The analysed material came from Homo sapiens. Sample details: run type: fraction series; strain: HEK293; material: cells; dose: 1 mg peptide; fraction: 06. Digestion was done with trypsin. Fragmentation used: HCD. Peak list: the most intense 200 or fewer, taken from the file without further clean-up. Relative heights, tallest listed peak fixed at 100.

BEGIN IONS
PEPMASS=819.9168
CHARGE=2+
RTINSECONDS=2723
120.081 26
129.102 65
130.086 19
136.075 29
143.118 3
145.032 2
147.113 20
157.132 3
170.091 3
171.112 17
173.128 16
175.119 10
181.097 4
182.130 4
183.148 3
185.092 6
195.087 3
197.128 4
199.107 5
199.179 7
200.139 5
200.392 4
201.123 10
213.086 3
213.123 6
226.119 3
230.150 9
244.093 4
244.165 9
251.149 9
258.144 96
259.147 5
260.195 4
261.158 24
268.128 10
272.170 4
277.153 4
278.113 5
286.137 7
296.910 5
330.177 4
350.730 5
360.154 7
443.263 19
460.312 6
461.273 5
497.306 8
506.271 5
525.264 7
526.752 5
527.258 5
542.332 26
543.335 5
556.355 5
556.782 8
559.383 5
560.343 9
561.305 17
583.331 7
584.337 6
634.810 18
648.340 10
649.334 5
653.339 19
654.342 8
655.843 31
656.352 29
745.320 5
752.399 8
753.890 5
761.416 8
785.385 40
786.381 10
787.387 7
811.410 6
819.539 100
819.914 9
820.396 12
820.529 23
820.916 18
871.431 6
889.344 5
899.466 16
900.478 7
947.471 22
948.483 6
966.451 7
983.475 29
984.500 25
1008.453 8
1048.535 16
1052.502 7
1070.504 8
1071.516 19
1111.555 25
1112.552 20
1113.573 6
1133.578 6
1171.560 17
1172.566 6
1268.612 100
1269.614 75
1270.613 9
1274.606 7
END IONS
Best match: SGIIPTSPTPYTYNK 99%
Theoretical neutral mass: 1637.8301 Da
Explained intensity: 46%
Bond coverage: 9 of 14
Source protein: MAP kinase-activated protein kinase 5 (MAPKAPK5, Q8IW41)
Location: 206-220
Taxon: Homo sapiens
Assigned peaks: 147.113 (y1), 261.158 (y2), 525.264 (y4), 785.385 (y6), 983.475 (y8), 1070.504 (y9), 1171.560 (y10), 1268.612 (y11), 634.810 (y11^2+), 258.144 (b3), 129.102 (y1-H2O), 130.086 (y1-NH3), 966.451 (y8-NH3), 1052.502 (y9-H2O), 526.752 (y9-H2O^2+), 230.150 (a3), 811.410 (precursor-NH3^2+), 819.914 (precursor^2+), 143.118 (int. GI-CO), 171.112 (int. GI), 181.097 (int. PT-H2O), 185.092 (int. SP), 199.107 (int. PT), 268.128 (int. PTS-H2O), 278.113 (int. YN), 286.137 (int. PTS), 136.075 (immonium Y), 259.147 (b3 isotope), 527.258 (y9-H2O^2+ isotope), 1172.566 (y10 isotope), 1269.614 (y11 isotope), 1270.613 (y11 2nd isotope)